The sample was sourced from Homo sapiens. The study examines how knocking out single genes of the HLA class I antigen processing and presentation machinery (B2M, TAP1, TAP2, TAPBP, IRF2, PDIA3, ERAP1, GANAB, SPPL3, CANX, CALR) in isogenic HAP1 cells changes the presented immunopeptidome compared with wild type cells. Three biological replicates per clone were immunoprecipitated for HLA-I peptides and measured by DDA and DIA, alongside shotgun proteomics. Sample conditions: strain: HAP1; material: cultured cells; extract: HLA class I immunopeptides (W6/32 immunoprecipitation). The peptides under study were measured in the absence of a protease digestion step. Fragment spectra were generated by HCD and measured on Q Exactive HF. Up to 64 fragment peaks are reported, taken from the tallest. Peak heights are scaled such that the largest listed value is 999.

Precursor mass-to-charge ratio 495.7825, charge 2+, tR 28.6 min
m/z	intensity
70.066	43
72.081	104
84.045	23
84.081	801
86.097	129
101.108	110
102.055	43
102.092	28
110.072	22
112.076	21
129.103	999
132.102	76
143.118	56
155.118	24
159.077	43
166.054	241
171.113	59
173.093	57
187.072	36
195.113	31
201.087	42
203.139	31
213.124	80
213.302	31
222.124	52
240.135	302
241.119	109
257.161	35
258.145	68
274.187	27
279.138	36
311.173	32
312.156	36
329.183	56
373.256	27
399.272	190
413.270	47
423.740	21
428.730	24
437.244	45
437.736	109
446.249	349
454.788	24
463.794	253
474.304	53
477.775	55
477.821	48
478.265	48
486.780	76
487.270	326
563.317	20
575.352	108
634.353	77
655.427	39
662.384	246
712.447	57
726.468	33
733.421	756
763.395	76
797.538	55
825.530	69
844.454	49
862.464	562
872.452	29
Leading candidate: KEASTTVRV
Probability correct: 0.99
Alternatives: nothing close
Modifications: none
Formula: C41H75N13O15
Bonds covered: 8 of 8
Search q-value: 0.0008
Marked peaks: 274.187 y2; 373.256 y3; 474.304 y4; 575.352 y5; 662.384 y6; 733.421 y7; 862.464 y8; 258.145 b2; 329.183 b3; 437.244 b8²⁺; 257.161 y2-NH3; 844.454 y8-H2O; 240.135 b2-H2O; 241.119 b2-NH3; 311.173 b3-H2O; 312.156 b3-NH3; 428.730 b8-NH3²⁺; 101.108 a1; 486.780 precursor-H2O²⁺; 487.270 precursor-NH3²⁺; 159.077 AS internal; 173.093 EA-CO internal; 201.087 EA internal; 72.081 imm. V; 84.045 imm. E-H2O; 84.081 imm. K-NH3; 102.055 imm. E